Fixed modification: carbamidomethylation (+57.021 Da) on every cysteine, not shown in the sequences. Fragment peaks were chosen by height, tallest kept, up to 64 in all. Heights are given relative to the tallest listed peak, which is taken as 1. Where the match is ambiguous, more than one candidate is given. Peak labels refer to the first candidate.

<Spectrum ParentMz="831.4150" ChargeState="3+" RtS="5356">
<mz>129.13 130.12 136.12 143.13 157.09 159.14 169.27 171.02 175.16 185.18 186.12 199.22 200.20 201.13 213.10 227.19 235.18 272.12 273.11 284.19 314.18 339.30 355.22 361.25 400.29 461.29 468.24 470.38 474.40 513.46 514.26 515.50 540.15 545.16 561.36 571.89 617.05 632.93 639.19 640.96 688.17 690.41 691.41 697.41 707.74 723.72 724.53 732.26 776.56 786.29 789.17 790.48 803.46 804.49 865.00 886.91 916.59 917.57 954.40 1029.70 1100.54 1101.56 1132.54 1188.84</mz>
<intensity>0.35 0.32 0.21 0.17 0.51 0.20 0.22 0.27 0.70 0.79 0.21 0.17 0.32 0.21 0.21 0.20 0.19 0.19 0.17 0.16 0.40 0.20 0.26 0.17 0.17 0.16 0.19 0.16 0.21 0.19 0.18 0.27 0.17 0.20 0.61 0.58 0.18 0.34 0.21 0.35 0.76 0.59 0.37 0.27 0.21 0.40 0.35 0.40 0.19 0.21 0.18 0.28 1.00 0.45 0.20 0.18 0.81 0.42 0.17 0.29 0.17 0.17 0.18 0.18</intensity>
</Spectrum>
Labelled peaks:
y7	803.46
y8	916.59
b2	185.18
y1	175.16
y5	561.36
y6	690.41
b10^2	571.89
a2 or y1-18	157.09
y7+i	804.49
y8+i	917.57
b3	314.18
b13^2	732.26
y9	1029.70
y9^2	515.50
imm(Y)	136.12
y4	474.40
b14^2	789.17
y3	361.25
y10	1100.54
b4	461.29
Match: IAEFKADHDDYSAILLESLADR (near certain)
Elemental formula: C110H170N28O38
Calculated monoisotopic mass: 2491.2231 Da
Precursor error: +0.0 ppm
Share of listed intensity explained: 46%
Bond coverage: 13 of 21
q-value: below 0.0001
Source protein: Methionine synthase (metH, A0QZX6)

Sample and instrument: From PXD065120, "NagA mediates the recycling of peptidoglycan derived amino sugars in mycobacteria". The sample originates from Mycolicibacterium smegmatis. Sample details: material: whole cells; medium: Middlebrook 7H9; time: mid-exponential phase (OD600 0.8); genotype: wild type. Proteolysis: trypsin. Instrument used: Orbitrap Fusion. Fragment tolerance: 0.5 m/z.